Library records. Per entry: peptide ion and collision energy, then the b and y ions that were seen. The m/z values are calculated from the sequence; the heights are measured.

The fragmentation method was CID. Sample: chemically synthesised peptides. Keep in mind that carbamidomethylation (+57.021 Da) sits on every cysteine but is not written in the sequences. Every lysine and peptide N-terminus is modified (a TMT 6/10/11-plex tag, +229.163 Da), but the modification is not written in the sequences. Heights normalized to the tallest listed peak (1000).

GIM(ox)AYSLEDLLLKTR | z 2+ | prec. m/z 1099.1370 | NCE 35
400.2757 : 80 b2
547.3112 : 40 b3
618.3483 : 40 b4
633.4245 : 100 y3
746.5086 : 90 y4
781.4116 : 70 b5
790.4665 : 20 y11²⁺
825.9850 : 30 y12²⁺
859.5927 : 80 y5
868.4436 : 50 b6
899.5027 : 30 y13²⁺
956.0447 : 40 y14²⁺
961.5573 : 30 b13²⁺
972.6767 : 1000 y6
981.5276 : 40 b7
1012.0811 : 60 b14²⁺
1087.7036 : 100 y7
1110.5703 : 60 b8
1216.7462 : 120 y8
1225.5972 : 450 b9
1329.8303 : 100 y9
1338.6813 : 50 b10
1416.8623 : 220 y10
1451.7654 : 40 b11
1564.8494 : 50 b12
1579.9257 : 140 y11
1650.9628 : 100 y12
1797.9982 : 40 y13
1922.1073 : 30 b13

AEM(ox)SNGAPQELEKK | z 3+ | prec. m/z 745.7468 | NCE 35
301.2073 : 60 b1
367.2704 : 170 y2²⁺
376.2757 : 120 y1
430.2499 : 110 b2
431.7917 : 50 y3²⁺
488.3338 : 300 y4²⁺
552.8551 : 60 y5²⁺
577.2853 : 50 b3
616.8843 : 20 y6²⁺
664.3173 : 70 b4
665.4108 : 1000 y7²⁺
700.9293 : 130 y8²⁺
729.4401 : 160 y9²⁺
733.5336 : 150 y2
778.3603 : 70 b5
786.4615 : 100 y10²⁺
829.9775 : 110 y11²⁺
835.3817 : 40 b6
862.5762 : 100 y3
903.4952 : 130 y12²⁺
906.4188 : 300 b7
930.4823 : 110 b13²⁺
968.0165 : 30 y13²⁺
975.6603 : 70 y4
1003.4716 : 140 b8
1104.7029 : 50 y5
1131.5302 : 20 b9
1232.7615 : 10 y6
1260.5728 : 50 b10
1329.8142 : 80 y7
1502.6995 : 40 b12

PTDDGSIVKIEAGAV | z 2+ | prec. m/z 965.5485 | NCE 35
428.2707 : 40 b2
446.2245 : 20 y5
543.2976 : 350 b3
559.3086 : 20 y6
564.8631 : 10 y9²⁺
608.3792 : 30 y10²⁺
636.8899 : 40 y11²⁺
658.3245 : 660 b4
686.3978 : 280 b9²⁺
694.4033 : 40 y12²⁺
715.3460 : 50 b5
742.9399 : 310 b10²⁺
751.9168 : 80 y13²⁺
802.3781 : 60 b6
807.4612 : 750 b11²⁺
842.9797 : 520 b12²⁺
871.4905 : 560 b13²⁺
907.0090 : 1000 b14²⁺
915.4621 : 500 b7
916.5665 : 310 y7
1014.5305 : 100 b8
1015.6349 : 100 y8
1128.7190 : 30 y9
1215.7510 : 30 y10
1272.7725 : 520 y11
1371.7885 : 20 b9
1387.7994 : 220 y12
1484.8724 : 30 b10
1502.8263 : 20 y13
1603.8740 : 10 y14

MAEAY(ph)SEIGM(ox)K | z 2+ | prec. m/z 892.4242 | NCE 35
361.2107 : 480 b1
376.2757 : 380 y1
432.2478 : 480 b2
523.3112 : 90 y2
561.2904 : 1000 b3
580.3326 : 520 y3
632.3275 : 350 b4
693.4167 : 440 y4
712.3225 : 20 y10²⁺
822.4592 : 130 y5
875.3572 : 420 b5
909.4913 : 190 y6
962.3892 : 110 b6
1091.4318 : 710 b7
1152.5210 : 200 y7
1204.5159 : 820 b8
1223.5581 : 500 y8
1261.5374 : 340 b9
1352.6007 : 40 y9
1408.5728 : 210 b10
1423.6378 : 380 y10

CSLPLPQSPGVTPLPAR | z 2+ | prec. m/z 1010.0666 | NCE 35
343.2088 : 60 y3
390.2009 : 150 b1
477.2329 : 330 b2
553.3456 : 130 y5
561.8170 : 230 y11²⁺
590.3170 : 550 b3
610.3433 : 40 y12²⁺
654.3933 : 110 y6
666.8853 : 10 y13²⁺
687.3697 : 150 b4
715.4117 : 20 y14²⁺
753.4617 : 20 y7
771.9537 : 210 y15²⁺
800.4538 : 630 b5
810.4832 : 30 y8
897.5065 : 40 b6
907.5359 : 300 y9
994.5680 : 130 y10
1025.5651 : 70 b7
1112.5972 : 140 b8
1122.6266 : 30 y11
1209.6499 : 10 b9
1219.6793 : 890 y12
1266.6714 : 30 b10
1332.7634 : 50 y13
1365.7397 : 70 b11
1429.8162 : 1000 y14
1466.7875 : 80 b12
1542.9003 : 70 y15
1629.9323 : 90 y16
1676.9243 : 40 b14
1845.0142 : 30 b16